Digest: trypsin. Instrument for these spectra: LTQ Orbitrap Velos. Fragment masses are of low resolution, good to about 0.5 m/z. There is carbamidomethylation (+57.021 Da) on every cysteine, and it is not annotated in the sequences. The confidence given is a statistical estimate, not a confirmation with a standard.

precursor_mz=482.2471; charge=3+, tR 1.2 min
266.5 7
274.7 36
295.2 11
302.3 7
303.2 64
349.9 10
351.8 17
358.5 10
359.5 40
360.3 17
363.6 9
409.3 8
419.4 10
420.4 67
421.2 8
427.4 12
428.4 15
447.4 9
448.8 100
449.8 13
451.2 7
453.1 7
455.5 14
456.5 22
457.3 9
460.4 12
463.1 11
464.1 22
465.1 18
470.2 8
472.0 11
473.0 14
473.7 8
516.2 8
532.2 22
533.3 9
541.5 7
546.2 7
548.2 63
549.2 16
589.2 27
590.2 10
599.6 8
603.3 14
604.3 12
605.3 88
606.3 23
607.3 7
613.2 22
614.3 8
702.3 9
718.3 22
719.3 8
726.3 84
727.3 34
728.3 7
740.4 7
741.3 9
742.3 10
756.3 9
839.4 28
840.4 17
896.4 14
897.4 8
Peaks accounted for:
274.7	y(4)++
303.2	y(5)++
359.5	y(6)++
363.6	b(7)++
420.4	b(8)++
448.8	b(9)++
451.2	y(3)
516.2	b(5)
548.2	y(4)
549.2	y(4) M+1
605.3	y(5)
606.3	y(5) M+1
613.2	b(6)
614.3	b(6) M+1
718.3	y(6)
719.3	y(6) M+1
726.3	b(7)
727.3	b(7) M+1
839.4	b(8)
840.4	b(8) M+1
896.4	b(9)
897.4	b(9) M+1
Best hit: FPGVDPLLGPEM(ox)R at M+1 (confidence 0.90) or HKLAEFNGSQGTR (confidence 0.05)
The evidence is split between these peptides.
Theoretical neutral mass: 1442.7228 Da; Matched intensity: 61%; Stretches of unproven order: F1-D5, E11-R13